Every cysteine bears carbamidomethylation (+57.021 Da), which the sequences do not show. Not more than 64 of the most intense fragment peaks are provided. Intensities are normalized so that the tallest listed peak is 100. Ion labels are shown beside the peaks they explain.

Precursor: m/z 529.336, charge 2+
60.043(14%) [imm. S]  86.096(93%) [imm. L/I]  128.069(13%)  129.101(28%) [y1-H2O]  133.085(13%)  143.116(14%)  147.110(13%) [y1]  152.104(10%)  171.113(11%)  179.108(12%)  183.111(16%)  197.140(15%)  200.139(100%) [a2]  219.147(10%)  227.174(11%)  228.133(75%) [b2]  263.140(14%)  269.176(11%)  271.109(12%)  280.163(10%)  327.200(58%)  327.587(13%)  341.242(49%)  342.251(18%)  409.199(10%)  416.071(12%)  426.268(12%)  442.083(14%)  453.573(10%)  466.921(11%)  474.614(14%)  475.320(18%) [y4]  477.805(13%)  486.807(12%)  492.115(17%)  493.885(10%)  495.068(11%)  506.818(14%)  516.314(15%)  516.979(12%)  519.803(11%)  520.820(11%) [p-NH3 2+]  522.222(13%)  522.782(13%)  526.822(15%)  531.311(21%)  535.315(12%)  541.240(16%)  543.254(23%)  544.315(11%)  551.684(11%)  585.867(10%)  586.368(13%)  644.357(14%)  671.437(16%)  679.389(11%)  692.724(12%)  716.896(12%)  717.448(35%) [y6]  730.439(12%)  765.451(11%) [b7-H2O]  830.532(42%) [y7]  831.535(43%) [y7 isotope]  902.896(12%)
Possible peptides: {"NILELSLKK": "95%"}
Modifications: none | Molecular formula: C48H88N12O14 | Explained intensity: 39% | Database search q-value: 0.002 | Neutral mass: 1056.657 Da

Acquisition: Digestion enzyme: trypsin. Fragmentation: CID.